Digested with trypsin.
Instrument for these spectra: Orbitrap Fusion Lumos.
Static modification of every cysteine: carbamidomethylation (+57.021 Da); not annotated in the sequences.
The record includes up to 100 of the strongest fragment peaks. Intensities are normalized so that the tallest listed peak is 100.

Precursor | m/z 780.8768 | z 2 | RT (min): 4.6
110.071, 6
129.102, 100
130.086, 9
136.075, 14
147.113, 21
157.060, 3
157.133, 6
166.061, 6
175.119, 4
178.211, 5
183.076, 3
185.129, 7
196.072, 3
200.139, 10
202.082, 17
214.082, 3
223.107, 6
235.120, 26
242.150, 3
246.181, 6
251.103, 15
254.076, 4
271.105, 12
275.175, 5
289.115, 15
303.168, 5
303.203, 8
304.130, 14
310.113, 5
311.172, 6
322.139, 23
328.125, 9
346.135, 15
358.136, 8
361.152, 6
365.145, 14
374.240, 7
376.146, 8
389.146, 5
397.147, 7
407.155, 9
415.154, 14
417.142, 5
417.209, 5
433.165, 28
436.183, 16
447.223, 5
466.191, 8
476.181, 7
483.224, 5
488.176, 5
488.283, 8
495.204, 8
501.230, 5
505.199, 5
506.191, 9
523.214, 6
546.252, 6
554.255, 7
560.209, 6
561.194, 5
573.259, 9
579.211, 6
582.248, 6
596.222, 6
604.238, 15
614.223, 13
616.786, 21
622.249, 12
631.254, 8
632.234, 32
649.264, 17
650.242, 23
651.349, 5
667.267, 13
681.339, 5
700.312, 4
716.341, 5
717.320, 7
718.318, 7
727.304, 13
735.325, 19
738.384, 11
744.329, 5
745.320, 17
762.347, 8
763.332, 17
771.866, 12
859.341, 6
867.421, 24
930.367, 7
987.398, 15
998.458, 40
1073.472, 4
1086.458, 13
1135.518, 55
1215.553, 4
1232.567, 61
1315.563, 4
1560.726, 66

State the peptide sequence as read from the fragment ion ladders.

From precursor m/z 780.8768 and charge 2+, the neutral mass comes to 1559.739 Da.

y ladder (C-terminus first), start = water + proton (19.018):
y1 147.113: +128.095 = K
y2 246.181: +99.068 = V
y3 303.203: +57.022 = G
y4 374.240: +71.037 = A
y5 488.283: +114.043 = N
y6 651.349: +163.066 = Y
y7 738.384: +87.035 = S
y8 867.421: +129.037 = E
y9 998.458: +131.037 = M
y10 1135.518: +137.060 = H
y11 1232.567: +97.049 = P
From the last y ion to the whole peptide (MH+): 328.18 = an unresolved gap

The b ions, taken from the N-terminus, build up from a proton (1.007):
b 1073.472: +1072.465 = an unresolved gap
b 1315.563: +242.091 = a gap (could be N + Q, in either order)
Mass difference, last b ion to MH+ minus H2O: 227.17 = a gap (could be K + V, in either order)

These steps get as far as [328.18]PHMESYNAGVK, leaving the gaps open.

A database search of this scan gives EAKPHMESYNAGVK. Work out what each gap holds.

EAK weighs 328.175, for the gap of 328.18.
Total: 1559.740 Da calculated, 1559.739 Da from the precursor.

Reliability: 99%
Assigned peaks:
* 110.071 = immonium H
* 129.102 = y1-H2O
* 130.086 = y1-NH3
* 136.075 = immonium Y
* 147.113 = y1
* 183.076 = b2-H2O
* 246.181 = y2
* 303.203 = y3
* 311.172 = b3-H2O
* 365.145 = int SYN
* 374.240 = y4
* 436.183 = int SYNA
* 488.283 = y5
* 495.204 = int PHME
* 616.786 = y11^2
* 651.349 = y6
* 738.384 = y7
* 771.866 = precursor-H2O^2
* 867.421 = y8
* 998.458 = y9
* 1073.472 = b9
* 1135.518 = y10
* 1215.553 = y11-NH3
* 1232.567 = y11
* 1315.563 = b12